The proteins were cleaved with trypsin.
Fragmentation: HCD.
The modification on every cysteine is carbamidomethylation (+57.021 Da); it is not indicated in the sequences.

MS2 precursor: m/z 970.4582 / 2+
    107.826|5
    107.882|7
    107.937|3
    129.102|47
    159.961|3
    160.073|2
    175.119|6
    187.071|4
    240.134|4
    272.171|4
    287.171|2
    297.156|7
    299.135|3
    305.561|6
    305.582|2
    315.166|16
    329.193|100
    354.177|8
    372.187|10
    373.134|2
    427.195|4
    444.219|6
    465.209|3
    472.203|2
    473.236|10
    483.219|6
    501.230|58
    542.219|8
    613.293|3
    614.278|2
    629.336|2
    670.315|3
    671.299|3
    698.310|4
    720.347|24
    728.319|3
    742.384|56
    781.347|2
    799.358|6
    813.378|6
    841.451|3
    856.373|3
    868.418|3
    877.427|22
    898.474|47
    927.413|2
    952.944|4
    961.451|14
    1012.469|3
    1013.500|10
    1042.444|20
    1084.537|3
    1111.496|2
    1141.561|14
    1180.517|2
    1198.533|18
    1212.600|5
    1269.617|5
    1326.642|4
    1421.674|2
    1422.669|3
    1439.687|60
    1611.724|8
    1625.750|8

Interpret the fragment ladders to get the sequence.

Precursor at m/z 970.4582 and 2+, hence neutral mass 1938.902 Da.

y ladder (C-terminus first), start = water + proton (19.018):
y1 175.119: +156.101 = R
y2 272.171: +97.052 = P
y3 329.193: +57.022 = G
y4 444.219: +115.026 = D
y6 629.336: +185.117 = a gap, perhaps G + K
y7 742.384: +113.048 = P(+15.99)
y8 841.451: +99.067 = V
y9 898.474: +57.023 = G
y10 1013.500: +115.026 = D
y11 1084.537: +71.037 = A
y12 1141.561: +57.024 = G
y13 1212.600: +71.039 = A
y14 1269.617: +57.017 = G
y15 1326.642: +57.025 = G
y16 1439.687: +113.045 = P(+15.99)
y? 1625.750: +186.063 = a gap, perhaps W, or A + D, or E + G
Spacing between the final y ion and MH+: 314.16 = a gap, perhaps K + W

b-ion series, N-terminus onward, starting at 1.007 (a proton):
b? 187.071: +186.064 = a gap, perhaps W, or A + D, or E + G
b? 315.166: +128.095 = K
b? 372.187: +57.021 = G
b? 501.230: +129.043 = E
b? 614.278: +113.048 = P(+15.99)
b? 671.299: +57.021 = G
b? 728.319: +57.020 = G
b? 799.358: +71.039 = A
b? 856.373: +57.015 = G
b? 927.413: +71.040 = A
b? 1042.444: +115.031 = D
b? 1198.533: +156.089 = a gap, perhaps R, or G + V
b? 1611.724: +413.191 = a stretch of undetermined residues
What remains between the final b ion and the whole peptide (MH+, less water)? 310.17 = a stretch of undetermined residues

Combined: <gap 186.064>KGEP[Oxidation]GGAGADGVP[Oxidation]<gap 185.117>DGPR. These steps give only the mass of each gap.

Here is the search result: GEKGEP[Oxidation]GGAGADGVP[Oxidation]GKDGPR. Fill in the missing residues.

- GE: calculated 186.064, observed 186.064
- GK: calculated 185.116, observed 185.117
The whole peptide comes to 1938.903 Da, against 1938.902 measured.

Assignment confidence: good, 90%
Matched peaks: y3 at 329.193, y16 at 1439.687, b5 at 501.230, y7 at 742.384, y9 at 898.474, y16²⁺ at 720.347, y19²⁺ at 877.427, b12 at 1042.444, b14 at 1198.533, b3 at 315.166, prec-H2O²⁺ at 961.451, y12 at 1141.561, a5 at 473.236, b4 at 372.187, y10 at 1013.500, b18 at 1611.724, y18 at 1625.750, b4-H2O at 354.177, b3-H2O at 297.156, y18²⁺ at 813.378, b9 at 799.358, y1 at 175.119, b5-H2O at 483.219, y4 at 444.219, y13 at 1212.600, y14 at 1269.617, y15 at 1326.642, b2 at 187.071, y4-NH3 at 427.195, y2 at 272.171, y11 at 1084.537, b7 at 671.299, y19-H2O²⁺ at 868.418, b8 at 728.319, y16-NH3 at 1422.669, b10 at 856.373, y8 at 841.451, internal P[Oxidation]GGA at 299.135, y16-H2O at 1421.674, a3 at 287.171, b14-H2O at 1180.517, b6 at 614.278, y6 at 629.336, b11 at 927.413, b9-H2O at 781.347